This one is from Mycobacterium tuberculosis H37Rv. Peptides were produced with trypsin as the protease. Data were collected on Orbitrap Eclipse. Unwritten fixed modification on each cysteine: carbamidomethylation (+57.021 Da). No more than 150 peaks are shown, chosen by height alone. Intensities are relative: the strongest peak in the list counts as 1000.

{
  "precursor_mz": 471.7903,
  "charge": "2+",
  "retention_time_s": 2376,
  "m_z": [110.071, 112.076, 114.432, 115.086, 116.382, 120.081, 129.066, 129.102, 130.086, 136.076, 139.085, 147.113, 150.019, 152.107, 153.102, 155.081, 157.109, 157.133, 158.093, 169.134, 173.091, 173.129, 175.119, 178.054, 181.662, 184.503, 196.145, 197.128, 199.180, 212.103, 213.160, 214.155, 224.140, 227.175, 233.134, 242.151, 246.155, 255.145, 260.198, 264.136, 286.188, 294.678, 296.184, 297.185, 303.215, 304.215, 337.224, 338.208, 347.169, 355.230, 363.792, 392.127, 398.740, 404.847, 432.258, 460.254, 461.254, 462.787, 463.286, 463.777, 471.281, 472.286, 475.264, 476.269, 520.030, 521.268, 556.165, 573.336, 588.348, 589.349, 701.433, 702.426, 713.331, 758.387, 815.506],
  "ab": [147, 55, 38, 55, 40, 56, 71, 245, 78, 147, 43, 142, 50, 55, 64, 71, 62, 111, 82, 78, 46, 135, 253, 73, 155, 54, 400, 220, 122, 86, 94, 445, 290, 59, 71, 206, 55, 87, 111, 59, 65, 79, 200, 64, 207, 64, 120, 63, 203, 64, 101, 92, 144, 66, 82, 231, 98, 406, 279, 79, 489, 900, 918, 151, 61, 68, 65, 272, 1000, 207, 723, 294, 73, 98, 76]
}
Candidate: QLIIGDRK
Probability: 99%
Theoretical neutral mass: 941.5658 Da
Cleavages seen: 5 of 7
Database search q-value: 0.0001
Protein match: ATP synthase subunit alpha (atpA, P9WPU7)
Taxon: Mycobacterium tuberculosis
Measured neutral mass: 941.566 Da
Labelled peaks:
147.113,y1 +K
303.215,y2 +R
475.264,y4 +GD
588.348,y5 +I
294.678,y5^2
701.433,y6 +I
242.151,b2 +QL
398.740,b7^2
129.102,y1-H2O
130.086,y1-NH3
286.188,y2-NH3
224.140,b2-H2O
337.224,b3-H2O
338.208,b3-NH3
214.155,a2
462.787,p-H2O^2
199.180,int LI-CO
227.175,int LI
304.215,y2+i
463.286,p-H2O^2+i
476.269,y4+i
589.349,y5+i